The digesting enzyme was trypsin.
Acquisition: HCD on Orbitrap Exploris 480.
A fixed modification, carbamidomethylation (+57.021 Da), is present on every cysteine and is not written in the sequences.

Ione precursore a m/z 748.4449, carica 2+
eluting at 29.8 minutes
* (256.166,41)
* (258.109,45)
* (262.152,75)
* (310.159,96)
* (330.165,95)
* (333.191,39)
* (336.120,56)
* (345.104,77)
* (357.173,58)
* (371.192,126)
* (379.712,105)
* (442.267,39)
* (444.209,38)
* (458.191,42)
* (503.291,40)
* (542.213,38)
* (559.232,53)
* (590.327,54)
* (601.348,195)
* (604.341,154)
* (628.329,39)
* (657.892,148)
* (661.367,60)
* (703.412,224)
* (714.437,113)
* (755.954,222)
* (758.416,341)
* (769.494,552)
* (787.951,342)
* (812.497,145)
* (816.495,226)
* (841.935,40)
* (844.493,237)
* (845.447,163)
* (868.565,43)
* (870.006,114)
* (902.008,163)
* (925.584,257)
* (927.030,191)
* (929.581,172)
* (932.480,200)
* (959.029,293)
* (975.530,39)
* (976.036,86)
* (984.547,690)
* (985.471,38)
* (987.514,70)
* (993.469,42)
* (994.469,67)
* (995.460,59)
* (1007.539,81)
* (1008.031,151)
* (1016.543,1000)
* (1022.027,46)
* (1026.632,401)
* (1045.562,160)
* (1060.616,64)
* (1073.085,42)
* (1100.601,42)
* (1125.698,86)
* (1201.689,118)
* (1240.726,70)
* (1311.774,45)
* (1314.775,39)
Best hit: LAADVSGVPTLLIAR
Match probability: 90%
Elemental formula: C67H118N18O20; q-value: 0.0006; Order taken from the database: L1-A2, S6-R15
Peaks accounted for: 1026.632 y10, 1125.698 y11, 1240.726 y12, 1311.774 y13, 256.166 b3, 371.192 b4